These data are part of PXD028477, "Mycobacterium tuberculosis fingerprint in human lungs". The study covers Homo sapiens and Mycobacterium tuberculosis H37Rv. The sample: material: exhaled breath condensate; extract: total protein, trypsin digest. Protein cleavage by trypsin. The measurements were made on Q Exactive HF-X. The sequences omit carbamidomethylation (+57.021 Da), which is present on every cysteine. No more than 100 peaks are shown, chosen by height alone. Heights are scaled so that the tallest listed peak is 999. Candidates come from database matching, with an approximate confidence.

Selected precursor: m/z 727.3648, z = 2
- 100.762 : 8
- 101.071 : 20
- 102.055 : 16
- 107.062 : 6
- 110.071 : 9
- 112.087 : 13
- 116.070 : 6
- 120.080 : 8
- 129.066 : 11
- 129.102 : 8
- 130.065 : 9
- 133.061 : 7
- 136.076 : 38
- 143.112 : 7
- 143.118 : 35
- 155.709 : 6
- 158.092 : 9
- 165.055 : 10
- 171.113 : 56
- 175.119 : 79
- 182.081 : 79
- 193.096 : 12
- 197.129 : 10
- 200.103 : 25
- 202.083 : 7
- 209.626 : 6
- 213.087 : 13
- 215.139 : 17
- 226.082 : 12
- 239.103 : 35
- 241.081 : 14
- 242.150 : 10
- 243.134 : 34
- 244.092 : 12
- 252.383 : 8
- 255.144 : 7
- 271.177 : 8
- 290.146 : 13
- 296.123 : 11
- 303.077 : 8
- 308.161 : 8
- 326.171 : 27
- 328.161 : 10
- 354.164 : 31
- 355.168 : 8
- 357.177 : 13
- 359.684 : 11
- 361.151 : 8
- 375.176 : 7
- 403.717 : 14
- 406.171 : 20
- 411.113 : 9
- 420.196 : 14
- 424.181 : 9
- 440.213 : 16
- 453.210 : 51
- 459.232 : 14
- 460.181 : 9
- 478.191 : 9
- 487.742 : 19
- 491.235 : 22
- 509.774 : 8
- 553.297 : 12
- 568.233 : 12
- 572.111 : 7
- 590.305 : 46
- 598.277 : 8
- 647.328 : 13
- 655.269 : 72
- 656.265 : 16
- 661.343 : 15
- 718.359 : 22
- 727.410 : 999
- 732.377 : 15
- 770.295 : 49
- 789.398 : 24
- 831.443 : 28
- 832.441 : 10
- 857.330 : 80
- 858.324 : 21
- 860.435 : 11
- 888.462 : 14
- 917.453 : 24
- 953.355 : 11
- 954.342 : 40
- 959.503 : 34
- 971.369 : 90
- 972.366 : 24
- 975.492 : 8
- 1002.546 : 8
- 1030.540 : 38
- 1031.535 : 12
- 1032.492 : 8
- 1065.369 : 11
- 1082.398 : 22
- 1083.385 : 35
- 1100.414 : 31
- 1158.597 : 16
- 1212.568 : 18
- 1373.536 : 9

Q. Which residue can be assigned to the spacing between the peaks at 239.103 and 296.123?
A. Measured gap 57.020 versus residue mass 57.021: a match to glycine (G).

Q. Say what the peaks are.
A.
m/z 182.081: y1
m/z 239.103: y2
m/z 296.123: y3
m/z 424.181: y4
m/z 1212.568: y14
m/z 171.113: b2
m/z 242.150: b3
m/z 590.305: b7
m/z 661.343: b8
m/z 732.377: b9
m/z 831.443: b10
m/z 888.462: b11
m/z 959.503: b12
m/z 1030.540: b13
m/z 1158.597: b14
m/z 406.171: y4-18
m/z 478.191: y5-17
m/z 598.277: y14-17(2+)
m/z 143.118: a2
m/z 1002.546: a13
m/z 718.359: p-18(2+)
m/z 200.103: internal GAA
m/z 328.161: internal GAAQ
m/z 420.196: internal PGGHA
m/z 491.235: internal PGGHAA
m/z 101.071: imm. Q
m/z 110.071: imm. H
m/z 136.076: imm. Y
m/z 832.441: b10 iso1
m/z 1031.535: b13 iso1

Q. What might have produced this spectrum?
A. GLAPGGHAAVGAAQGGY
Estimated confidence: 99%

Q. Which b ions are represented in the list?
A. b2, b3, b7, b8, b9, b10, b11, b12, b13 and b14.